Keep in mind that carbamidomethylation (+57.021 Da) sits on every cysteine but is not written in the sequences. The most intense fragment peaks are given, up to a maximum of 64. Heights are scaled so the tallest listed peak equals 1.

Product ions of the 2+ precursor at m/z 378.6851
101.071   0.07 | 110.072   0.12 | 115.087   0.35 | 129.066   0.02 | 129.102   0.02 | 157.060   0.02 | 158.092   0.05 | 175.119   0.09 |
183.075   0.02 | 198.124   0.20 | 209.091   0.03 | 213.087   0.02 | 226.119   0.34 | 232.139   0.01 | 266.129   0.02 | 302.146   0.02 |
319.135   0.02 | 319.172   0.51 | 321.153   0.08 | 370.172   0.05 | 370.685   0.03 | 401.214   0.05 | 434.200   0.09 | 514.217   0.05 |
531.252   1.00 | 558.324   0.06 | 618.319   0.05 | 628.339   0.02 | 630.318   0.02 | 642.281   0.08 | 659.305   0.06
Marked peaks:
101.071 imm Q
158.092 y1-NH3
175.119 y1
198.124 a2
209.091 b2-NH3
213.087 internal PD
226.119 b2
232.139 y2
266.129 y5^2+
302.146 y3-NH3
319.172 y3
321.153 y6-H2O^2+
370.172 precursor-NH3^2+
434.200 y4
531.252 y5
642.281 y6-NH3
659.305 y6
Sequence: PQPDSGR
P(correct): 0.99
Modifications: none; Molecular formula: C30H49N11O12; Theoretical neutral mass: 755.3562 Da; Precursor error: -0.8 ppm; Matched intensity: 76%; Bonds covered: 6 of 6; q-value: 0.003; Source protein: Heterogeneous nuclear ribonucleoprotein A3 (HNRNPA3, P51991); Taxon: Homo sapiens; Measured neutral mass: 755.356 Da

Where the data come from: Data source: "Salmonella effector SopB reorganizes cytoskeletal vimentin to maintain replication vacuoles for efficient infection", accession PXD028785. In terms of species, the sample is from Homo sapiens. Sample conditions: material: cell lysate; extract: anti-vimentin immunoprecipitation. Proteins were cut into peptides with trypsin. Instrument used: Q Exactive HF. Fragmentation used: HCD.